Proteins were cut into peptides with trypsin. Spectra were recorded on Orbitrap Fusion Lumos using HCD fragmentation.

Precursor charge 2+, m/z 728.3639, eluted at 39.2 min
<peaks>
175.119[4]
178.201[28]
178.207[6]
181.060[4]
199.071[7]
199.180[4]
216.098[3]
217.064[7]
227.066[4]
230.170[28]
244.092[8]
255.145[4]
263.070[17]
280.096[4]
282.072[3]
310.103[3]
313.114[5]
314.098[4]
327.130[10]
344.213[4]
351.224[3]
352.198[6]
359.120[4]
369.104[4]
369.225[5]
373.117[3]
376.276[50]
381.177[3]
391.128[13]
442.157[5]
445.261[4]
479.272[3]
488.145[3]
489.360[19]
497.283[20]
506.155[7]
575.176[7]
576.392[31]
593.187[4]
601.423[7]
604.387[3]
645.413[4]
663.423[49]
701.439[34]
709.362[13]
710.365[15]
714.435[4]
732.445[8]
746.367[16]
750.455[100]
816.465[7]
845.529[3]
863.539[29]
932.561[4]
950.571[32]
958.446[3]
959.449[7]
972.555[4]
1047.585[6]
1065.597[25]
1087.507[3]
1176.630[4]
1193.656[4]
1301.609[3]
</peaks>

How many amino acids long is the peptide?
Its length is 11 residues.

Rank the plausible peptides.
M(ox)DQDSLSSSLK(tmt)
ID confidence: 99%
Lower-ranked matches: nothing close

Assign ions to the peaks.
199.071 (b2-CH4SO); 216.098 (DQ-CO internal); 230.170 (intact tag); 244.092 (DQ internal); 263.070 (b2); 327.130 (b3-CH4SO); 359.120 (DQD internal); 373.117 (b3-H2O); 376.276 (y1); 391.128 (b3); 442.157 (b4-CH4SO); 488.145 (b4-H2O); 489.360 (y2); 506.155 (b4); 575.176 (b5-H2O); 576.392 (y3); 593.187 (b5); 645.413 (y4-H2O); 663.423 (y4); 732.445 (y5-H2O); 750.455 (y5); 845.529 (y6-H2O); 863.539 (y6); 932.561 (y7-H2O); 950.571 (y7); 1047.585 (y8-H2O); 1065.597 (y8); 1176.630 (y9-NH3); 1193.656 (y9)

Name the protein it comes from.
Squalene synthase (Fdft1, P53798), residues 31 to 41; number of other genes with the same peptide: 1.

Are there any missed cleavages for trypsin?
Zero.